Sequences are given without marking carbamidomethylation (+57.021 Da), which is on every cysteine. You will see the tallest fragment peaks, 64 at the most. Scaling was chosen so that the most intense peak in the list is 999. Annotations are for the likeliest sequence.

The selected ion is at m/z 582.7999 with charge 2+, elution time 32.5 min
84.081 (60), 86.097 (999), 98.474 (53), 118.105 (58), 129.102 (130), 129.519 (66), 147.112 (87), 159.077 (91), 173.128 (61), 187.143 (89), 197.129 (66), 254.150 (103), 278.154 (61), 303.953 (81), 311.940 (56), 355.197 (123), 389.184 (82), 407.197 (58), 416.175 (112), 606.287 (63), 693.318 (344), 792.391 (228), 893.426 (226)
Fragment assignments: y1 (147.11) | y2 (278.15) | y3 (407.20) | y5 (606.29) | y6 (693.32) | y7 (792.39) | y8 (893.43) | b2 (159.08) | y1-H2O (129.10) | y3-H2O (389.18) | b3-H2O (254.15) | b4-H2O (355.20) | SAQE internal (416.18) | Imm-K-NH3 (84.08) | Imm-L/I (86.10)
Top candidate: GTITVSAQEMK
How sure: very high
Calculated monoisotopic mass: 1163.5856 Da
Precursor mass error: -0.3 ppm
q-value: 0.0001
From protein: C2 domain-containing protein (CPNE1, A0ABI7ZVQ2)
Observed mass: 1163.585 Da

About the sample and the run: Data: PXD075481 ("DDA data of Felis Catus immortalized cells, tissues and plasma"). The material is from Felis catus. Tissue homogenized in 8 M urea, reduced (TCEP), alkylated (iodoacetamide), trypsin digested, C18 cleaned; nanoLC DDA on Q Exactive HF, mostly 4 h gradients, three replicate runs per tissue. Sample details: material: brain tissue; health: healthy. Protein digestion was performed with trypsin. Spectra from Q Exactive HF, fragmentation method HCD.